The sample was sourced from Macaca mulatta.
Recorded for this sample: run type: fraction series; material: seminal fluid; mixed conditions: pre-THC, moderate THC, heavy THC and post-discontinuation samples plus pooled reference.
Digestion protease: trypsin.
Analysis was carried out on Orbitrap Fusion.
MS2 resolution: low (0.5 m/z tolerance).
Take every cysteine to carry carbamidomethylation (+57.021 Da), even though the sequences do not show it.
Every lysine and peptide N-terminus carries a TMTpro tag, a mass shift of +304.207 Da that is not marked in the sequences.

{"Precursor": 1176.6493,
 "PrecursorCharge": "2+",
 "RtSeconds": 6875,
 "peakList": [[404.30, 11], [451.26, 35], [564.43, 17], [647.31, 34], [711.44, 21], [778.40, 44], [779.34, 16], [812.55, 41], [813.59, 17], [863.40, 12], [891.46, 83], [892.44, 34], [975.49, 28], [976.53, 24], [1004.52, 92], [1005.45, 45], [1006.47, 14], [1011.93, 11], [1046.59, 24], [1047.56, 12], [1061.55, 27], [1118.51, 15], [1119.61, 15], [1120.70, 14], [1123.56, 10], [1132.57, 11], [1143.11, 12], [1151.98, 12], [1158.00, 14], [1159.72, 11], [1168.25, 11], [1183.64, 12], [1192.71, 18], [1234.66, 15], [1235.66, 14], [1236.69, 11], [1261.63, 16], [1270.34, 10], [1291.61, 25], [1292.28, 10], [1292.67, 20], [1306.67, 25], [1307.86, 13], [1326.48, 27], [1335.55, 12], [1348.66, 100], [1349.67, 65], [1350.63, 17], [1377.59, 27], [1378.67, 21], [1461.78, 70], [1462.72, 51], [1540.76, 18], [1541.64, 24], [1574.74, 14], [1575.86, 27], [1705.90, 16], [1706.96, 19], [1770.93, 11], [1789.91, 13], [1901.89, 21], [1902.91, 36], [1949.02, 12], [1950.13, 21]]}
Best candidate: VNEMIIGGGMAYTFLK (high)
PTMs: only the fixed ones | Bond coverage: 13 of 15 | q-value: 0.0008 | Precursor neutral mass: 2351.284 Da
Fragment annotation: 404.30 = b1, 451.26 = y1, 564.43 = y2, 647.31 = b3, 711.44 = y3, 778.40 = b4, 779.34 = b4+i, 812.55 = y4, 813.59 = y4+i, 863.40 = a5, 891.46 = b5, 892.44 = b5+i, 975.49 = y5, 1004.52 = b6, 1005.45 = b6+i, 1046.59 = y6, 1047.56 = y6+i, 1061.55 = b7, 1118.51 = b8, 1234.66 = y8, 1235.66 = y8+i, 1291.61 = y9, 1306.67 = b10, 1307.86 = b10+i, 1348.66 = y10, 1349.67 = y10+i, 1377.59 = b11, 1378.67 = b11+i, 1461.78 = y11, 1462.72 = y11+i, 1540.76 = b12, 1574.74 = y12, 1705.90 = y13, 1706.96 = y13+i, 1770.93 = b14-H2O, 1901.89 = b15, 1949.02 = y15